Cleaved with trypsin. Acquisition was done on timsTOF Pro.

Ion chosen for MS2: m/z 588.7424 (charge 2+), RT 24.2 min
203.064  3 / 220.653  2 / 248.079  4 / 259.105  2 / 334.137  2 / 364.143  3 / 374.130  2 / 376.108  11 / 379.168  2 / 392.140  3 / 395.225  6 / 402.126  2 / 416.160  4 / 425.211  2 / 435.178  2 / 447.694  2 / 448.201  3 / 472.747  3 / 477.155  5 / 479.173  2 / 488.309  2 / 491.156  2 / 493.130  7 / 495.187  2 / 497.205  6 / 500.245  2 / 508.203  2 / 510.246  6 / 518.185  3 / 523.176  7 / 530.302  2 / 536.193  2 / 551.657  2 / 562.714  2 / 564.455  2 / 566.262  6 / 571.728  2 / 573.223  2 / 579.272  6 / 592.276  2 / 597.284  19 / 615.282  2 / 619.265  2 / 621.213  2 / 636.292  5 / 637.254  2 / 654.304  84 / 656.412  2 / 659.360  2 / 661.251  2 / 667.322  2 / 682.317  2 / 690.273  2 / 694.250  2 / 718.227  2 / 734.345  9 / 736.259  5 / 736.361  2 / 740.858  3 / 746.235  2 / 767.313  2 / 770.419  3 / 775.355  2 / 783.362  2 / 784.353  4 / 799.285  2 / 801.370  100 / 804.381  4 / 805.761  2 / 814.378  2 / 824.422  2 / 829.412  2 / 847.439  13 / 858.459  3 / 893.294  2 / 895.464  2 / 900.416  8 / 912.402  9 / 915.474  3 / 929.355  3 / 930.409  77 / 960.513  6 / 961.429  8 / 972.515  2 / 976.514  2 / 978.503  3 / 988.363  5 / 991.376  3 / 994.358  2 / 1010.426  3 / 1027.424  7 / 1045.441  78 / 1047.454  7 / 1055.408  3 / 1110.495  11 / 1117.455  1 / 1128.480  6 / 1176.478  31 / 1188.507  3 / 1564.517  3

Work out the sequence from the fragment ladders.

Charge 2+ and m/z 588.7424 put the neutral mass of the precursor at 1175.470 Da.

y ions read from the C-terminal end; the starting point is water plus a proton (19.018):
y 395.225: +376.207 = an unread stretch
y 510.246: +115.021 = D
y 597.284: +87.038 = S
y 654.304: +57.020 = G
y 801.370: +147.066 = F
y 930.409: +129.039 = E
y 1045.441: +115.032 = D
MH+ - last y ion: 131.04 = M

Series: b; read from: N-terminus; start: a proton (1.007):
b 376.108: +375.101 = an unread stretch
b 523.176: +147.068 = F

These steps get as far as MDEFGSD<gap 376.207>, leaving the gaps open.

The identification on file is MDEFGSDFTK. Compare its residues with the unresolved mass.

376.207: FTK, 376.211 by calculation
Whole peptide: calculated 1175.480 Da, measured 1175.470.

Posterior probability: 99%
Fragment matches: 203.064: SD internal, 334.137: EFG internal, 374.130: DEF-H2O internal, 376.108: b3, 392.140: DEF internal, 395.225: y3, 495.187: a4, 510.246: y4, 523.176: b4, 579.272: y5-H2O, 597.284: y5, 636.292: y6-H2O, 654.304: y6, 783.362: y7-H2O, 784.353: y7-NH3, 801.370: y7, 912.402: y8-H2O, 930.409: y8, 1027.424: y9-H2O, 1045.441: y9, 1176.478: parent